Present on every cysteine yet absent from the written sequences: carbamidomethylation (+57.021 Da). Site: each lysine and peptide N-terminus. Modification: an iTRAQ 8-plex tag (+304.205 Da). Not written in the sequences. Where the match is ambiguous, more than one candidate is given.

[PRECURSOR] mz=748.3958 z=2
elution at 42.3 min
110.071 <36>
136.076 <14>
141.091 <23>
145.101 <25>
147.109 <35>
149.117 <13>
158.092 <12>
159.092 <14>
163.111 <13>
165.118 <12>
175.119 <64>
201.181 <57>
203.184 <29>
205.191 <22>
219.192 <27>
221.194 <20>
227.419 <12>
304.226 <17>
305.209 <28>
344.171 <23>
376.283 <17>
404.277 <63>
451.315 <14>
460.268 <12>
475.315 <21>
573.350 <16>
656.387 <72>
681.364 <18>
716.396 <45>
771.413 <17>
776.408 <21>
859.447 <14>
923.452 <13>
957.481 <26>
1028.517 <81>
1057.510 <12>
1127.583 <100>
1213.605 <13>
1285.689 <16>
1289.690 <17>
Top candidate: VAGEDM(+15.99)LVWR (confidence 99%)
Modified residues: oxidation on M6 | Calculated mass: 1494.7808 Da | Mass error: -2.5 ppm | Intensity explained: 51%
Annotation: 158.092 y1-NH3; 159.092 Imm-W; 175.119 y1; 305.209 tag ion; 344.171 y2-NH3; 376.283 a1; 404.277 b1; 460.268 y3; 475.315 b2; 573.350 y4; 656.387 y5-CH4SO; 716.396 precursor-CH4SO++; 771.413 y6-CH4SO; 776.408 b5; 859.447 b6-CH4SO; 923.452 b6; 957.481 y8-CH4SO; 1028.517 y9-CH4SO

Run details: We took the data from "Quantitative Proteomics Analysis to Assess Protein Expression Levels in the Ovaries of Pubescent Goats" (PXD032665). The sample was sourced from Capra hircus. Conditions of this sample: strain: Anhui white goat; material: ovary; itraq mix: prepubertal and pubertal ovaries. The protease used was trypsin. Spectra from Q Exactive HF.